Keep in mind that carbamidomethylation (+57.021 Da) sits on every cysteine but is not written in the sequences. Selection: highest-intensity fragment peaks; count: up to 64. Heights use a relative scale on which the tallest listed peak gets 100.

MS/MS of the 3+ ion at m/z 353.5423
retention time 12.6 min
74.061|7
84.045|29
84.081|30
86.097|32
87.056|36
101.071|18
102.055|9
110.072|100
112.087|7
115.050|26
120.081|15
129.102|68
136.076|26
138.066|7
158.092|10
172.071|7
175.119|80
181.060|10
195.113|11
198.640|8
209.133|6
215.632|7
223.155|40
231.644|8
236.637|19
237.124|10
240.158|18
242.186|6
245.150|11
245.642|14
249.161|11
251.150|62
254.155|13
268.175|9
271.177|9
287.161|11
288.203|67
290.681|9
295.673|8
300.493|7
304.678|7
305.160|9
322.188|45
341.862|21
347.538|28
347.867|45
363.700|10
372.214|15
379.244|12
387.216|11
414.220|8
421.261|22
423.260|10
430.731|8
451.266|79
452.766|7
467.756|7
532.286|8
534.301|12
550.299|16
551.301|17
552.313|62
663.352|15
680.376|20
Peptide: HLKQTYIR
Chance of being right: 99%
Could also be: none in contention
Modifications: none
Theoretical neutral mass: 1057.6033 Da
Mass error: +1.7 ppm
Intensity explained: 62%
Bond coverage: 6 of 7
Protein: Myosin-binding protein C, slow-type (Mybpc1, A0A571BEN1)
Location: 813-820
Organism: Mus musculus
Measured neutral mass: 1057.605 Da
Order not fixed by the main ion series: H1-L2
Assigned peaks: y(1) = 175.119, y(2) = 288.203, y(3) = 451.266, y(4) = 552.313, y(5) = 680.376, b(2) = 251.150, b(3) = 379.244, b(4) 2+ = 254.155, b(5) 2+ = 304.678, y(1)-NH3 = 158.092, y(2)-NH3 = 271.177, y(4)-H2O = 534.301, y(5)-NH3 = 663.352, y(7)-NH3 2+ = 452.766, b(4)-H2O 2+ = 245.150, b(4)-NH3 2+ = 245.642, b(5)-H2O 2+ = 295.673, a(2) = 223.155, precursor-H2O 3+ = 347.538, precursor-NH3 3+ = 347.867, internal-LK = 242.186, imm(T) = 74.061, imm(Q-NH3) = 84.045, imm(K-NH3) = 84.081, imm(L/I) = 86.097, imm(Q) = 101.071, imm(H) = 110.072, imm(R-NH3) = 112.087, imm(Y) = 136.076

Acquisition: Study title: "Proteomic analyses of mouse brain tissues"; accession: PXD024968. Origin (species): Mus musculus. Protein cleavage by trypsin. Spectra were acquired by HCD fragmentation; the instrument was Q Exactive HF.